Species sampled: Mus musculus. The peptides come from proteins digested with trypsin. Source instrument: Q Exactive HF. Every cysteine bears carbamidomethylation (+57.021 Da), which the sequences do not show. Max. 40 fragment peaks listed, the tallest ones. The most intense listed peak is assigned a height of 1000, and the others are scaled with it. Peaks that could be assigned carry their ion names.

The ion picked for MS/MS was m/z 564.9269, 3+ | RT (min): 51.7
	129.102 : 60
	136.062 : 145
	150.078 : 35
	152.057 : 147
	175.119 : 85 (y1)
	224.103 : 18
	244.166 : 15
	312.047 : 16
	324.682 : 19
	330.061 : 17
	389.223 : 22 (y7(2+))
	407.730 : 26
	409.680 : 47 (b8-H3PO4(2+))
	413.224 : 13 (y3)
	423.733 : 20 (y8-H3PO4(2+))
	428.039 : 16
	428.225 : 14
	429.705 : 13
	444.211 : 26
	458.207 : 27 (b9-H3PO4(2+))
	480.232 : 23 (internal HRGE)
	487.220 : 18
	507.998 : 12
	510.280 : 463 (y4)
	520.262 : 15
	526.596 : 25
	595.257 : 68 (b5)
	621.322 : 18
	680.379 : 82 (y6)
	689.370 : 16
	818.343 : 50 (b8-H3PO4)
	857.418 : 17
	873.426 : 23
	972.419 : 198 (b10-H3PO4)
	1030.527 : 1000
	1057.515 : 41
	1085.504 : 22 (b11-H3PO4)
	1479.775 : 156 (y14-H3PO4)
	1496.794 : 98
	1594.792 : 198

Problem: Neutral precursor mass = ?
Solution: Evaluating 3 × (m/z − 1.00728) gives 1691.759 Da.

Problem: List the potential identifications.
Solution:
1. DHRGEPGS[Phospho]PGLPTHR [99%]

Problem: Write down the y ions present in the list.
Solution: y1, y3, y4, y6 and y7.

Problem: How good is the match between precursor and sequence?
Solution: m/z calculated: 564.9249. Resulting error: +3.5 ppm.